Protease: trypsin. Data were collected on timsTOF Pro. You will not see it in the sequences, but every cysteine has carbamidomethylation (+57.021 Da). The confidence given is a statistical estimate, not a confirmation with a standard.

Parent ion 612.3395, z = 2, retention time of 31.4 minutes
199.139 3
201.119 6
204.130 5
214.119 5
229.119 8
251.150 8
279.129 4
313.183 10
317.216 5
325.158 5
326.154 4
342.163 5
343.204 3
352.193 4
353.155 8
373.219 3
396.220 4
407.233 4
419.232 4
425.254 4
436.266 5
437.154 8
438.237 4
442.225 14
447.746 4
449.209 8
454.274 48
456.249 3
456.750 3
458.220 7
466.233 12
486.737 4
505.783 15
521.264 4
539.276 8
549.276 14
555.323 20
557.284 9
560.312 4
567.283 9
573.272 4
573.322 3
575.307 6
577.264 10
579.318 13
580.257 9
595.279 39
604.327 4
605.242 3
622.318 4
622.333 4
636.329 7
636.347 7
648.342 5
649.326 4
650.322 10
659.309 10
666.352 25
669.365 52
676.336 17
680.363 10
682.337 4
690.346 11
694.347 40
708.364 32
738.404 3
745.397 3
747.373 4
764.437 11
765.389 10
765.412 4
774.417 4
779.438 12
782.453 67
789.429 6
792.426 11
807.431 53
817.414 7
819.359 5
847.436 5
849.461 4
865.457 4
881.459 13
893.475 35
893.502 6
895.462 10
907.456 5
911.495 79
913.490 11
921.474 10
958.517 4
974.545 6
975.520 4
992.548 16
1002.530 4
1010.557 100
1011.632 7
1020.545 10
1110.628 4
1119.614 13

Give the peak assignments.
204.130 (y2), 214.119 (b2), 229.119 (int. VE), 251.150 (int. HL), 313.183 (b3), 317.216 (y3), 353.155 (int. NTH), 436.266 (y4-H2O), 442.225 (b4), 447.746 (y8-NH3²⁺), 454.274 (y4), 456.249 (y8²⁺), 456.750 (y8²⁺ iso1), 458.220 (int. EINT), 505.783 (y9²⁺), 555.323 (b5), 669.365 (b6), 764.437 (y7-H2O), 765.412 (y7-NH3), 782.453 (y7), 893.475 (y8-H2O), 907.456 (b8), 911.495 (y8), 992.548 (y9-H2O), 1002.530 (b9-H2O), 1010.557 (y9), 1020.545 (b9)

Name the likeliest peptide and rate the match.
- NVVEINTHLGK, 99%

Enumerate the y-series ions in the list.
y2, y3, y4, y7, y8 and y9.

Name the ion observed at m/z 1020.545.
m/z 1020.545 = b9; the first 9 residues (NVVEINTHL), charge 1+.